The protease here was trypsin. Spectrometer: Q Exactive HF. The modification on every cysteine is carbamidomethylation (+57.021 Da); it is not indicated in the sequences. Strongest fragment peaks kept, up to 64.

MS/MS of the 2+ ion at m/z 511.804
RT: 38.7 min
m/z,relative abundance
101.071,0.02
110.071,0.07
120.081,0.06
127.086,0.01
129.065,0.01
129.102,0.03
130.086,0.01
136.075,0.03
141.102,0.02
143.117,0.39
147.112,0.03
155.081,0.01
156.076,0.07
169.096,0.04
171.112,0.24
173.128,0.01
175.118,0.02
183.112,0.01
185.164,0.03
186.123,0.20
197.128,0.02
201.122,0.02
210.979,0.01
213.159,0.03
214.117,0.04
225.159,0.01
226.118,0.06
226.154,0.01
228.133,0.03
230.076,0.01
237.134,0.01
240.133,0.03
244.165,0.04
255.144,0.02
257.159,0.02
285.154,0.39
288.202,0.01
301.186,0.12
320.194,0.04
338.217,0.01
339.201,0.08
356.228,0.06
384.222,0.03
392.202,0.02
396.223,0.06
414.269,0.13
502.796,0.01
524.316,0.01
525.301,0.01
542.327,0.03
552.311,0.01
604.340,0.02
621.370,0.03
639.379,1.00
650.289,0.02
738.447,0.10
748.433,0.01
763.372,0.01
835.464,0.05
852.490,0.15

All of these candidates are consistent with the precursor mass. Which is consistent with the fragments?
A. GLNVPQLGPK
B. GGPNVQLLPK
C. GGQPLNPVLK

It's A: GLNVPQLGPK.

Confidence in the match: almost certain
Matched peaks:
147.112  y1
244.165  y2
301.186  y3
414.269  y4
542.327  y5
639.379  y6
320.194  y6++
738.447  y7
852.490  y8
171.112  b2
285.154  b3
384.222  b4
129.102  y1-H2O
130.086  y1-NH3
226.154  y2-H2O
525.301  y5-NH3
835.464  y8-NH3
143.117  a2
257.159  a3
356.228  a4
502.796  parent-H2O++
127.086  GP-CO internal
155.081  GP internal
186.123  NV-CO internal
197.128  VP internal
214.117  NV internal
226.118  PQ internal
228.133  LN internal
339.201  PQL internal
396.223  PQLG internal
101.071  imm. Q